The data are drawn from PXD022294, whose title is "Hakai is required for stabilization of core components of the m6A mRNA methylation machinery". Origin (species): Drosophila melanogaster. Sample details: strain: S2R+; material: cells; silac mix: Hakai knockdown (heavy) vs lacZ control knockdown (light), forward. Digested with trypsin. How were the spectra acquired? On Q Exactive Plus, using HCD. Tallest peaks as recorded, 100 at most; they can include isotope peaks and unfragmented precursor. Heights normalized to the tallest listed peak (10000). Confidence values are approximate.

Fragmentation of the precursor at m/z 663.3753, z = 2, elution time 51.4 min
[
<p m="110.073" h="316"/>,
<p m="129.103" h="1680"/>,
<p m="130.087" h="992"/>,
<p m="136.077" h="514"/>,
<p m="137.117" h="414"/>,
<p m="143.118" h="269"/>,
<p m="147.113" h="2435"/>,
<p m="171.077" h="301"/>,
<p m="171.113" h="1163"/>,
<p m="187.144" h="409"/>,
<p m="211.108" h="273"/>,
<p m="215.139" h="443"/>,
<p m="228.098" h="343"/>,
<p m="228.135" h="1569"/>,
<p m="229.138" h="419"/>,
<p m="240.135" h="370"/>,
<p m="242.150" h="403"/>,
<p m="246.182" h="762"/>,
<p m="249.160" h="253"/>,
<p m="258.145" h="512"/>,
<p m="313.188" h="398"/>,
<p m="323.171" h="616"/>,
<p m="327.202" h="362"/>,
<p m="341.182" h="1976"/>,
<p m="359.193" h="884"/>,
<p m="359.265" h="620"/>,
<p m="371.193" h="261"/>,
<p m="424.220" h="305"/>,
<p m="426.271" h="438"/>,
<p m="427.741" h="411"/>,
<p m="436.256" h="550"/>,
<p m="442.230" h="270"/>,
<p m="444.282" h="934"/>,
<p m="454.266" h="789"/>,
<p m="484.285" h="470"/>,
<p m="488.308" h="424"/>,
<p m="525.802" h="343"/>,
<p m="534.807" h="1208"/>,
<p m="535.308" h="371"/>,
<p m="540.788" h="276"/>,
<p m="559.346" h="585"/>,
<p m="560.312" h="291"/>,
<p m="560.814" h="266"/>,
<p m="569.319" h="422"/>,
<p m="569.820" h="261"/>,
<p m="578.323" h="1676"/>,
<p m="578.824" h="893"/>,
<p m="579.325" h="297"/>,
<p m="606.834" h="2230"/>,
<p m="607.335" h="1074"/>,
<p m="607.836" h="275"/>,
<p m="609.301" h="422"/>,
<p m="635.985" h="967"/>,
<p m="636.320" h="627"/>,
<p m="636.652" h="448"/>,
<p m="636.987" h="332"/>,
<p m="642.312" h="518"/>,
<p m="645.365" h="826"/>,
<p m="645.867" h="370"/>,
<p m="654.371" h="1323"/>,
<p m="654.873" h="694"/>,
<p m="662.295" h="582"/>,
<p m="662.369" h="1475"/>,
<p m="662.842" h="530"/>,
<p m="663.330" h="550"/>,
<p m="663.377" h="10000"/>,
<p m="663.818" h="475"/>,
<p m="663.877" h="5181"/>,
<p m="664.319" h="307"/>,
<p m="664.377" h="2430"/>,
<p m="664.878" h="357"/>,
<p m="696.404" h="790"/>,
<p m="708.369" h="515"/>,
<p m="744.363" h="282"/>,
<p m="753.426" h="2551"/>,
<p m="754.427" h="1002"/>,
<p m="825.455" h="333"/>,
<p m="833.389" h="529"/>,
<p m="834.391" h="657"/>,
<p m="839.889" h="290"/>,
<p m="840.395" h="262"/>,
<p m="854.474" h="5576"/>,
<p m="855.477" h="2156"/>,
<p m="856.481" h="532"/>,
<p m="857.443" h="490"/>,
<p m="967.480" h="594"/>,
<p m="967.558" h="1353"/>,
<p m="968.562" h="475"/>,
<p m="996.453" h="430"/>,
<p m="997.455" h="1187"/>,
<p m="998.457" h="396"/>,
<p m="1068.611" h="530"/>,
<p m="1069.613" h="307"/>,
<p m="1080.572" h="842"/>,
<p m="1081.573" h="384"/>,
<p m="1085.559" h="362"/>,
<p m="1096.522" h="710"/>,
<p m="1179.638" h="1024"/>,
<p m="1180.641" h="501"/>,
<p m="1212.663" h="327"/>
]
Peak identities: 110.073 imm(H), 129.103 y1-H2O, 130.087 y1-NH3, 143.118 a2, 147.113 y1, 171.113 b2, 187.144 int. TI-CO, 215.139 int. TI, 240.135 b3-H2O, 246.182 y2, 258.145 b3, 341.182 b4-H2O, 359.193 b4, 359.265 y3, 427.741 y8++, 454.266 b5-H2O, 484.285 y9++, 488.308 y4, 525.802 y10-H2O++, 534.807 y10++, 535.308 y10++ iso1, 540.788 b11++, 559.346 y5, 569.319 y11-H2O++, 569.820 y11-H2O++ iso1, 578.323 y11++, 578.824 y11++ iso1, 579.325 y11++ iso2, 606.834 y12++, 607.335 y12++ iso1, 607.836 y12++ iso2, 654.371 parent-H2O++, 654.873 parent-H2O++ iso1, 663.377 parent++, 663.877 parent++ iso1, 664.377 parent++ iso2, 664.878 parent++ iso3, 696.404 y6, 753.426 y7, 754.427 y7 iso1, 854.474 y8, 855.477 y8 iso1, 856.481 y8 iso2, 967.480 b10, 967.558 y9, 968.562 y9 iso1, 1068.611 y10, 1069.613 y10 iso1, 1080.572 b11, 1081.573 b11 iso1, 1179.638 b12, 1180.641 b12 iso1, 1212.663 y12
Rank 1: LGSTITGHAELVK
Probability: 0.99
Modified residues: none | Calculated mass: 1324.7351 Da | Matched intensity: 73% | Backbone bonds with an ion: 12 of 12 | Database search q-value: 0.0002 | Order not shown by the fragments: none